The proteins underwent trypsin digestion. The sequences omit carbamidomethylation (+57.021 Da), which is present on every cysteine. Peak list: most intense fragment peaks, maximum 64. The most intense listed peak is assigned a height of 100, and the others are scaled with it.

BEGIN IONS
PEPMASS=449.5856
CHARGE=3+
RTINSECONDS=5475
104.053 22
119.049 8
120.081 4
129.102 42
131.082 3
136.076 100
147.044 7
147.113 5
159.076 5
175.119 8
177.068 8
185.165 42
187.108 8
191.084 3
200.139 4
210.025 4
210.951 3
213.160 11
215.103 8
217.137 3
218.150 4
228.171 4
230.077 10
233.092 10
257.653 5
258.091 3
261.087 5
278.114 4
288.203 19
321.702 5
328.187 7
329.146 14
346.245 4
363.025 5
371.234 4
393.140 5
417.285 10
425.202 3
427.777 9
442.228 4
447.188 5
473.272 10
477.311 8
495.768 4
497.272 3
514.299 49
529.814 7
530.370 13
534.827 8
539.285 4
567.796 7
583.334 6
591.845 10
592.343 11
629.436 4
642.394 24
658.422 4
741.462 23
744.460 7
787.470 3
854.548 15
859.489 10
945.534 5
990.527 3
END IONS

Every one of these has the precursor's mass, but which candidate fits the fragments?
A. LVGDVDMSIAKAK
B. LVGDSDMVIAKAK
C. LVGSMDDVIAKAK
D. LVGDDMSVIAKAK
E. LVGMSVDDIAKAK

Answer: C (LVGSMDDVIAKAK).

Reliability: 0.99
Identified fragments:
- y1-18, 129.102
- a2, 185.165
- M immonium, 104.053
- y5, 530.370
- b2, 213.160
- y4, 417.285
- y8, 859.489
- y11^2, 567.796
- y7, 744.460
- int. DVI, 328.187
- y1, 147.113
- y2-18, 200.139
- y2, 218.150
- y6, 629.436
- y9^2, 495.768
- y3, 346.245
- y10^2, 539.285
- y9, 990.527
Likely interfering peptide: YNDVLVKPEIR, 3+, precursor 449.25. Ions: y1 175.119, b2 278.114, y2 288.203, b3 393.140, y4 514.299, y5 642.394, y6 741.462, y7 854.548